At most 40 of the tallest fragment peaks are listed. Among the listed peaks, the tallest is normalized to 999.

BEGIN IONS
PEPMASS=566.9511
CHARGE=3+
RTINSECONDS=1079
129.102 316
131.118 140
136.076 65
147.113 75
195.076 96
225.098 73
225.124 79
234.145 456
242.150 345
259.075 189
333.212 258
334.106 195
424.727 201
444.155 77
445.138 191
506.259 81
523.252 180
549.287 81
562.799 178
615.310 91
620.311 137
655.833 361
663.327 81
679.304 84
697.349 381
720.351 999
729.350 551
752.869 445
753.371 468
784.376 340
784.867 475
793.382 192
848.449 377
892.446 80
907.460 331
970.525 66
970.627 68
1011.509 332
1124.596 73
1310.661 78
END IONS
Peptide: IQM[Oxidation]ADLYKGNTDVSK, secure, 99%
Calculated monoisotopic mass: 1697.8294 Da
Precursor error: +1.2 ppm
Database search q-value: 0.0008
Taxon: Spironucleus salmonicida
Measured neutral mass: 1697.831 Da
Order taken from the database: T11-D12
Fragment annotation: 129.102: y1-H2O; 136.076: Imm-Y; 147.113: y1; 225.124: b2-NH3; 234.145: y2; 242.150: b2; 333.212: y3; 334.106: internal-M[Oxidation]AD; 424.727: y8++; 506.259: y9++; 549.287: y5; 562.799: y10++; 620.311: y11++; 655.833: y12++; 663.327: y6; 697.349: y13-CH4SO++; 720.351: y7; 729.350: y13++; 784.376: y14-H2O++; 784.867: y14-NH3++; 793.382: y14++; 848.449: y8; 1011.509: y9; 1124.596: y10; 1310.661: y12

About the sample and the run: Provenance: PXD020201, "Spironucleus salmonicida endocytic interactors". The sample is from Spironucleus salmonicida. Native anti-HA co-immunoprecipitation from wild-type and HA-CHC transgenic S. salmonicida trophozoites without cross-linking; SDS-PAGE, Instant blue staining, in-gel trypsin digestion; label-free LC-MS/MS on Orbitrap Fusion Lumos; Scaffold spectral-count filtering. The peptides come from proteins digested with trypsin. The measurements were made on Orbitrap Fusion Lumos.